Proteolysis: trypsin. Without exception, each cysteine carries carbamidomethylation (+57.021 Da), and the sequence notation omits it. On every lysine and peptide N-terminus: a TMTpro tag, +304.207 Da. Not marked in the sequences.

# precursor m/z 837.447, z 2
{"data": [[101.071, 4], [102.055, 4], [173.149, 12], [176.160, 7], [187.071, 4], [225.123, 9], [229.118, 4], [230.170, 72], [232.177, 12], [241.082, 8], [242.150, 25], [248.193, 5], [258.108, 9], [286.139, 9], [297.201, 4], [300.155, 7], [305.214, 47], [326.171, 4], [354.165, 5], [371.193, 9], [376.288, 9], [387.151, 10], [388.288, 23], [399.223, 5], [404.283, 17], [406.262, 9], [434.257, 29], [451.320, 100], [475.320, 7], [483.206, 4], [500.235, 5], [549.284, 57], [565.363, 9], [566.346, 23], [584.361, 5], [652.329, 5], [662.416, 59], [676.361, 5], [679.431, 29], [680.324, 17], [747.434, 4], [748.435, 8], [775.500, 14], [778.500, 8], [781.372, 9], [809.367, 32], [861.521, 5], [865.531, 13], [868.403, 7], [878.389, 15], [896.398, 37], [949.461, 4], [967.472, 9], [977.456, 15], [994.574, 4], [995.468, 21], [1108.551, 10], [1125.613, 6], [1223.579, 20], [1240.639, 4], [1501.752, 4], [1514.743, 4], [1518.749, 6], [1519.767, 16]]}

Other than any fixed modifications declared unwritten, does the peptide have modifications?
Negative.

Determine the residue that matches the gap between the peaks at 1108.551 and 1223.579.
gap=115.028; residue=aspartate (D); residue mass=115.027

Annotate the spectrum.
y1 = 451.320, y2 = 566.346, y3 = 679.431, y4 = 778.500, y5 = 865.531, y6 = 994.574, y7 = 1125.613, y8 = 1240.639, b1 = 434.257, b2 = 549.284, b3 = 680.324, b4 = 809.367, b5 = 896.398, b6 = 995.468, b7 = 1108.551, b8 = 1223.579, b5-H2O = 878.389, b6-H2O = 977.456, a1 = 406.262, a3 = 652.329, a4 = 781.372, a5 = 868.403, a6 = 967.472, int LD = 229.118, E immonium = 102.055, whole tag = 305.214

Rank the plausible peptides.
EDMESVLDK (confident, 99%)

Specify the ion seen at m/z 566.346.
The peak at m/z 566.346 belongs to y2, i.e. the last 2 residues (DK), charge 1+.

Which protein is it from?
Signal recognition particle receptor subunit alpha (SRPRA, P08240), residues 336 to 344.